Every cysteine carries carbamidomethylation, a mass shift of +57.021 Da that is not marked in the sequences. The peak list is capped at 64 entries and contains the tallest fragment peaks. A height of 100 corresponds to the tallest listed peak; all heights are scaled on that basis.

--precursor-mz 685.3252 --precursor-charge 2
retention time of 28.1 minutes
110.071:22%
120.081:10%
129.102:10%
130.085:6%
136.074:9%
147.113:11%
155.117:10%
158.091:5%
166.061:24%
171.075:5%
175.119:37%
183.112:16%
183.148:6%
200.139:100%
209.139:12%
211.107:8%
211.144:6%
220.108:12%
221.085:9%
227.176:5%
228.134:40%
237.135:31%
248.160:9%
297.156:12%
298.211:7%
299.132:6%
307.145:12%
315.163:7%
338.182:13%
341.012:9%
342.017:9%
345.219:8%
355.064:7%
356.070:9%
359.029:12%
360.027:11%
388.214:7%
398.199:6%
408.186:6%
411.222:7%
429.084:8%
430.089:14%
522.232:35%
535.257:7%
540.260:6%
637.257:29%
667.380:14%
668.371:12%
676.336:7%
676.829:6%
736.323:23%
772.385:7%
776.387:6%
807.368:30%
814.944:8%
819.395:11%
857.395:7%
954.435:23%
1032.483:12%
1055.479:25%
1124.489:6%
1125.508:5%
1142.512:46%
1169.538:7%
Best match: NLSTFAVDGGTCK
Match confidence: 0.99
Could also be: none in contention
Chemical formula: C57H92N16O21S
Theoretical neutral mass: 1368.6344 Da
Error: +1.1 ppm
Share of listed intensity explained: 50%
Neutral mass: 1368.636 Da
Residues the ladder does not order: N1-L2
Assigned peaks:
| m/z | ion |
|---|---|
| 120.08 | imm F |
| 129.10 | y1-H2O |
| 130.09 | y1-NH3 |
| 147.11 | y1 |
| 200.14 | a2 |
| 211.11 | b2-NH3 |
| 228.13 | b2 |
| 297.16 | b3-H2O |
| 307.15 | y2 |
| 315.16 | b3 |
| 398.20 | b4-H2O |
| 408.19 | y3 |
| 522.23 | y5 |
| 637.26 | y6 |
| 736.32 | y7 |
| 807.37 | y8 |
| 954.44 | y9 |
| 1055.48 | y10 |
| 1124.49 | y11-H2O |
| 1125.51 | y11-NH3 |
| 1142.51 | y11 |

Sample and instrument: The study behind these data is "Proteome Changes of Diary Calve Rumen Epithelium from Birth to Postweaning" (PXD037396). Sample origin: Bos taurus. Experimental condition: strain: Holstein; material: rumen epithelium. The digesting enzyme was trypsin. Instrument: Q Exactive HF; fragmentation: HCD.